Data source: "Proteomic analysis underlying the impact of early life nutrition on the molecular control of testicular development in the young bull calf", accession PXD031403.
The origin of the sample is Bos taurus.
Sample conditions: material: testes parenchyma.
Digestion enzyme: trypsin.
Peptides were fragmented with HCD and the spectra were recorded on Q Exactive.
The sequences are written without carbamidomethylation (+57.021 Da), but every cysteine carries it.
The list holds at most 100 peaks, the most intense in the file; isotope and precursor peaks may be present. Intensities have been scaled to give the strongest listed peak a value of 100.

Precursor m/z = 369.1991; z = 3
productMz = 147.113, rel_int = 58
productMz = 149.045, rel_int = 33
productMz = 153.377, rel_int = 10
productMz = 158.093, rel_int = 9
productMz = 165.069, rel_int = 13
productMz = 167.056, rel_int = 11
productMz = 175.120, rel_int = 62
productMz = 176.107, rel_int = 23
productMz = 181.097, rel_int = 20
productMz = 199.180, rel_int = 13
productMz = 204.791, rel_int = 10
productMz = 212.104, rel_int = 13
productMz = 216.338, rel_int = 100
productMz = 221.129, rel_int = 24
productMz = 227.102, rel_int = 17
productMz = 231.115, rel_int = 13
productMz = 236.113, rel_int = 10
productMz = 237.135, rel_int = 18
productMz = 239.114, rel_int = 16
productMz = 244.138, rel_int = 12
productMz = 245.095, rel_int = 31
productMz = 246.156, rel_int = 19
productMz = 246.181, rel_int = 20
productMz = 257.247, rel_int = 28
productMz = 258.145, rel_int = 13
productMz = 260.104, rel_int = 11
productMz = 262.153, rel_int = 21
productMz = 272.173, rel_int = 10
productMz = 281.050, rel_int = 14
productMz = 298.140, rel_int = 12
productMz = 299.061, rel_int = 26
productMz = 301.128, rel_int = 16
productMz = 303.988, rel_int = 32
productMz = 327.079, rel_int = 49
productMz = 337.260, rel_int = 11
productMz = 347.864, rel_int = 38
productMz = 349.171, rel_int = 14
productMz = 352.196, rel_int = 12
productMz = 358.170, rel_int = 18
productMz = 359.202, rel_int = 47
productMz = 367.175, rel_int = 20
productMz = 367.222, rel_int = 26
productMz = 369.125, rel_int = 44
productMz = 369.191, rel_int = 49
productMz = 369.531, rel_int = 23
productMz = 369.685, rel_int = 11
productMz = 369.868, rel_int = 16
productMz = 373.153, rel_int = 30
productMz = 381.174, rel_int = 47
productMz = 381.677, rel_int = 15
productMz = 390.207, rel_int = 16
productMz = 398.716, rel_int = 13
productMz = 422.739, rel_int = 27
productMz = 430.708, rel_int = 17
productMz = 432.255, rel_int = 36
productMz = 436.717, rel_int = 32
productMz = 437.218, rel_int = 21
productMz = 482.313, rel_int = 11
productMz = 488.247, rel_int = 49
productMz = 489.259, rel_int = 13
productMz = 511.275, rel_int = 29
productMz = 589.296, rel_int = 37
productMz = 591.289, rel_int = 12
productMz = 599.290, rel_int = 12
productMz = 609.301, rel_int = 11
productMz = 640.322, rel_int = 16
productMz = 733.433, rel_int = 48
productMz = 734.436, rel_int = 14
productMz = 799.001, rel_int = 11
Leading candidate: PM(ox)QPGPHVVK (0.70); or P(ox)MQPGPHVVK (0.30)
The peaks do not settle the modification site.
From protein: Filamin B (FLNB, E1BKX7)
Protein positions: 420-429
Protein's organism: Bos taurus
Measured neutral mass: 1104.575 Da
Ion assignments (best match): y1 at 147.11, y7 at 733.43, b7^2 at 381.17, prec-CH4SO^3 at 347.86, b2 at 245.10, b3 at 373.15, y8-NH3^2 at 422.74, y7^2 at 367.22, y2 at 246.18, b2-CH4SO at 181.10, b8^2 at 430.71, b7^2+i at 381.68, y7+i at 734.44, y4 at 482.31